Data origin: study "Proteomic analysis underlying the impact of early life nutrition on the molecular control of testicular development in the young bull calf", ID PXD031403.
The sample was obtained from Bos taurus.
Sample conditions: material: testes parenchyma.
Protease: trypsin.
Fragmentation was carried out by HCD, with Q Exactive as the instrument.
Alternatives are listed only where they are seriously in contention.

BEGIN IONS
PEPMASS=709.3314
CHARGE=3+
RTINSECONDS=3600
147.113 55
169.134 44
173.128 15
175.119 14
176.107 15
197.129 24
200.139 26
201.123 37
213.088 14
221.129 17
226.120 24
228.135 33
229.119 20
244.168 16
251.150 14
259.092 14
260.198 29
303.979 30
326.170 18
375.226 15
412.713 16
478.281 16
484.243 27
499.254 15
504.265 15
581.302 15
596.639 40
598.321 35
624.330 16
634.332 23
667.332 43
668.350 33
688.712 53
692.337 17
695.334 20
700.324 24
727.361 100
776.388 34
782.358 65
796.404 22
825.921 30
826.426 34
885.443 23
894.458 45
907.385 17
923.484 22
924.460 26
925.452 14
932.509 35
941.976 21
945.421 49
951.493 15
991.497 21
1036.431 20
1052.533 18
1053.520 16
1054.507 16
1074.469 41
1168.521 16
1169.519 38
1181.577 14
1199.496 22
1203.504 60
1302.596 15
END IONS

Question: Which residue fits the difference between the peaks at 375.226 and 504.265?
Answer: Observed 129.039, residue mass 129.043, matched to glutamate (E).

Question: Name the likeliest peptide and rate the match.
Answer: DKPSAVEPVEEYDYEDLK, almost certain

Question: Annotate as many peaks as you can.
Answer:
- y1+, 147.113
- b2-H2O+, 226.120
- y2+, 260.198
- int. VEP, 326.170
- y3+, 375.226
- b8++, 412.713
- int. PSAVE, 484.243
- b5+, 499.254
- y4+, 504.265
- b6-NH3+, 581.302
- b6+, 598.321
- y5+, 667.332
- y11++, 700.324
- b7+, 727.361
- y6+, 782.358
- b9+, 923.484
- y7+, 945.421
- b10+, 1052.533
- y8+, 1074.469
- b11+, 1181.577
- y9+, 1203.504
- y10+, 1302.596

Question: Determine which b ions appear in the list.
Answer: b5, b6, b7, b8, b9, b10 and b11.

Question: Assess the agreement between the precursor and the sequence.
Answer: theoretical_mz=709.3319; error=-0.7 ppm.